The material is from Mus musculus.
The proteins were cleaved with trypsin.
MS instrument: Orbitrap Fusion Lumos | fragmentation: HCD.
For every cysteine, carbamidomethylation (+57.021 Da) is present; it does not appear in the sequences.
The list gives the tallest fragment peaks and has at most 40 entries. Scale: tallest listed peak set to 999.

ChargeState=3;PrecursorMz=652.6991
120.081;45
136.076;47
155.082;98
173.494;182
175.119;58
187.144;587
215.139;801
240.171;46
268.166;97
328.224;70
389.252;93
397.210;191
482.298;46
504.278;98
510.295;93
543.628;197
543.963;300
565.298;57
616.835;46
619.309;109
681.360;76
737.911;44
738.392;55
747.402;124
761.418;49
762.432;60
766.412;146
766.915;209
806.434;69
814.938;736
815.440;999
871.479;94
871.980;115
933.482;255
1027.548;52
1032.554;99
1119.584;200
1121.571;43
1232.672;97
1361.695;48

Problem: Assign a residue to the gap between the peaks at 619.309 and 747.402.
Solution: A difference of 128.093 is observed; it matches lysine (K), residue mass 128.095.

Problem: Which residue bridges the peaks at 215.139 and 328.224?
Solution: The two peaks differ by 113.085; this matches leucine or isoleucine (L/I), residue mass 113.084.

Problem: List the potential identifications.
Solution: TLIPGIELSVWKDDLTR
Confidence in the match: 0.99

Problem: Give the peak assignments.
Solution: 815.440 is y14++ M+1, 215.139 is b2, 814.938 is y14++, 187.144 is a2, 543.963 is y14+++ M+1, 933.482 is y7, 766.915 is y13++ M+1, 1119.584 is y9, 543.628 is y14+++, 397.210 is int. PGIE, 766.412 is y13++, 747.402 is y6, 871.980 is y15++ M+1, 619.309 is y5, 1032.554 is y8, 155.082 is int. PG, 504.278 is y4, 1232.672 is y10, 268.166 is int. IPG, 871.479 is y15++, 389.252 is y3, 510.295 is int. PGIEL, 681.360 is y11++, 328.224 is b3, 806.434 is y14-NH3++, 175.119 is y1, 1361.695 is y11, 616.835 is y10++, 482.298 is b5